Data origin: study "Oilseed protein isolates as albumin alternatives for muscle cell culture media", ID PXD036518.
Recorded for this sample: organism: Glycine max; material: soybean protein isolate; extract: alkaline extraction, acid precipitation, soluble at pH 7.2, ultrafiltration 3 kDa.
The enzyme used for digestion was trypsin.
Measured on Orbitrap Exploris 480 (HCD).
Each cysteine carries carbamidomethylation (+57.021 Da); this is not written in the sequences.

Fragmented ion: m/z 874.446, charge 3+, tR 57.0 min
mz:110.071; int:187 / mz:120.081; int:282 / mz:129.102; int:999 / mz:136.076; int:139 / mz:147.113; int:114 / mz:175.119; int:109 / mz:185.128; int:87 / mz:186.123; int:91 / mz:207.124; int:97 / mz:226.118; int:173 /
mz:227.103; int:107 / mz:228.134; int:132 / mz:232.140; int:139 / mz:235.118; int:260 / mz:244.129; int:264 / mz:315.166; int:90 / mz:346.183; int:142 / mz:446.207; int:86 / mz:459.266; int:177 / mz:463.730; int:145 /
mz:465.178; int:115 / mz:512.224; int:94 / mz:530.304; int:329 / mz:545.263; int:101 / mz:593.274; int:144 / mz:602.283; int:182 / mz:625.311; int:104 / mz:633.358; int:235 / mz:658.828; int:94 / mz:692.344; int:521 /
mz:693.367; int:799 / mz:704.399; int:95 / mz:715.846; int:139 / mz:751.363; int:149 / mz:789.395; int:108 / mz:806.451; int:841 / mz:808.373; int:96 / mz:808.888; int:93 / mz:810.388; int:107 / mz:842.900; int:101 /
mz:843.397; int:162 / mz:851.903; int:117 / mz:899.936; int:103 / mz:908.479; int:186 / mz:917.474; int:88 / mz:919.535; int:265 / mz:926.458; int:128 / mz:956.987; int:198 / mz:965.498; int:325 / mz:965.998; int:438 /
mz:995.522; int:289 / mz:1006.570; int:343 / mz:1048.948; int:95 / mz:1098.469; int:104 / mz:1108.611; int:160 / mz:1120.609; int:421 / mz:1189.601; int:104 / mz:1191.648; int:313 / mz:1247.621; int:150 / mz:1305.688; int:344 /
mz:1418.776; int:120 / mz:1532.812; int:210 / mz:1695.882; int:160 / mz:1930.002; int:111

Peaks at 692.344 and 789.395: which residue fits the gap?
The interval measures 97.051 and matches proline (P), residue mass 97.053.

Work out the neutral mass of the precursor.
With 1.00728 as the proton mass, (m/z − 1.00728) × 3 = 2620.316 Da.

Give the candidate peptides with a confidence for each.
  KN[Deamidated]AMFVPHYNLNANSIIYALNGR (confidence 0.99)

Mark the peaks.
110.071 Imm-H, 120.081 Imm-F, 136.076 Imm-Y, 175.119 y1, 185.128 internal-AL, 207.124 internal-PH-CO, 226.118 b2-H2O, 227.103 b2-NH3, 228.134 internal-NL, 232.140 y2, 235.118 internal-PH, 244.129 b2, 315.166 b3, 346.183 y3, 446.207 b4, 459.266 y4, 463.730 b8++, 465.178 internal-N[Deamidated]AMF, 512.224 internal-PHYN, 530.304 y5, 545.263 b9++, 593.274 b5, 602.283 b10++, 625.311 internal-PHYNL, 658.828 b11++, 692.344 b6, 693.367 y6, 715.846 b12++, 751.363 b13++, 789.395 b7, 806.451 y7, 842.900 b15-H2O++, 843.397 b15-NH3++, 851.903 b15++, 899.936 b16-NH3++, 919.535 y8, 926.458 b8, 956.987 y17-NH3++, 965.498 y17++, 965.998 y17++ isotope, 1006.570 y9, 1120.609 y10, 1189.601 y21++, 1191.648 y11, 1305.688 y12, 1418.776 y13, 1532.812 y14, 1695.882 y15, 1930.002 y17

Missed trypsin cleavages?
Missed cleavage count: 1; located after K1.